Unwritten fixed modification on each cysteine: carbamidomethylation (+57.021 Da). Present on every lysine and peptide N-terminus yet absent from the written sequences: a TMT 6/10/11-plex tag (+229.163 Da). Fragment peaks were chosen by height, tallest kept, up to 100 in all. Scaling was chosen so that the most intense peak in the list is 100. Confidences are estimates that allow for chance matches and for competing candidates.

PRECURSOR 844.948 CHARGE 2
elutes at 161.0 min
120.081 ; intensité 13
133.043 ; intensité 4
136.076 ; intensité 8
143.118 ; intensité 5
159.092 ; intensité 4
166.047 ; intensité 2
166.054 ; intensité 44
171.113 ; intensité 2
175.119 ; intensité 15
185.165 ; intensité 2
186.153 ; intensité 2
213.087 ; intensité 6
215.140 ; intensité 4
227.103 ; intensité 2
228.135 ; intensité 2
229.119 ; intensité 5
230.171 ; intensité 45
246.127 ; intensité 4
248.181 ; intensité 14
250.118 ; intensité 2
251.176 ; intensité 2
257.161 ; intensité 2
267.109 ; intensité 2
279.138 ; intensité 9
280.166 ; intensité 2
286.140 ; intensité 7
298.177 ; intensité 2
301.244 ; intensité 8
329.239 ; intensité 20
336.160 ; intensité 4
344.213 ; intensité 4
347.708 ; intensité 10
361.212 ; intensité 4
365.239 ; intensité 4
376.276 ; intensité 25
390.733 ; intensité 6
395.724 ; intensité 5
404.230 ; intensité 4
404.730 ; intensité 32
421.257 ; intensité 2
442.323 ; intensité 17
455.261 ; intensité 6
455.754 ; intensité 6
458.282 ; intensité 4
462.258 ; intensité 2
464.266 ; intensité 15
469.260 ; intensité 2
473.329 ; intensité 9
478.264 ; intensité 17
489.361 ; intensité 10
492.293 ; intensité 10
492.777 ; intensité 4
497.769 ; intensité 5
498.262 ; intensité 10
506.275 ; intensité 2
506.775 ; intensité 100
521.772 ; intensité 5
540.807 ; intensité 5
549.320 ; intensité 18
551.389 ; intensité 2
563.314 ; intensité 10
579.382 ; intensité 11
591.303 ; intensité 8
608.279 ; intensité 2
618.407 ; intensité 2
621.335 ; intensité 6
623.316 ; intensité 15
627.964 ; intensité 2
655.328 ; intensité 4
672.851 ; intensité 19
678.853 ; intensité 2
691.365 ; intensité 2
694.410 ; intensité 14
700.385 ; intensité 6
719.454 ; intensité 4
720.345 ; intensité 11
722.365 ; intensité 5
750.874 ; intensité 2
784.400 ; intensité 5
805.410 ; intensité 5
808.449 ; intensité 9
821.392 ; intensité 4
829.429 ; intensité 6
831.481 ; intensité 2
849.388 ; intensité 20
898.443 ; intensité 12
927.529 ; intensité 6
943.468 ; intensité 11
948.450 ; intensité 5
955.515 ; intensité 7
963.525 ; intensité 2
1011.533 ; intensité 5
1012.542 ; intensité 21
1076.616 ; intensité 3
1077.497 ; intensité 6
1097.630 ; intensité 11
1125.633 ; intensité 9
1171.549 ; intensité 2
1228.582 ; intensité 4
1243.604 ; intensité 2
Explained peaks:
166.054,y_1
279.138,y_2
336.160,y_3
329.239,b_1
442.323,b_2
579.382,b_3
694.410,b_4
808.449,b_5
955.515,b_6
478.264,b_6++
1012.542,b_7
506.775,b_7++
1125.633,b_8
563.314,b_8++
215.140,y_2-CH4SO
469.260,b_6-H2O++
497.769,b_7-H2O++
498.262,b_7-NH3++
301.244,a_1
551.389,a_3
927.529,a_6
1097.630,a_8
286.140,int VEG
120.081,F immonium
230.171,intact tag
First choice: VIHDNFGIVEGLM[Oxidation] (very strong)
PTMs: oxidation on M13
Formula: C73[13C]4H122N17[15N]O22S
Share of listed intensity explained: 47%
Cleavages seen: 11 of 12
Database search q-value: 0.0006
Protein match: Glyceraldehyde-3-phosphate dehydrogenase (GAPDH, P04406)
Location: 163-175
Taxon: Homo sapiens
Observed mass: 1687.881 Da
Order taken from the database: V9-E10

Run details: Sampled organism(s): Homo sapiens. Sample details: material: lung tissue; clinical group: never-smoker lung adenocarcinoma without EGFR or ALK alteration; extract: tryptic peptides, high-pH reversed-phase fraction, global proteome; fraction: 15. Enzyme: trypsin. Instrument: Q Exactive; fragmentation: HCD.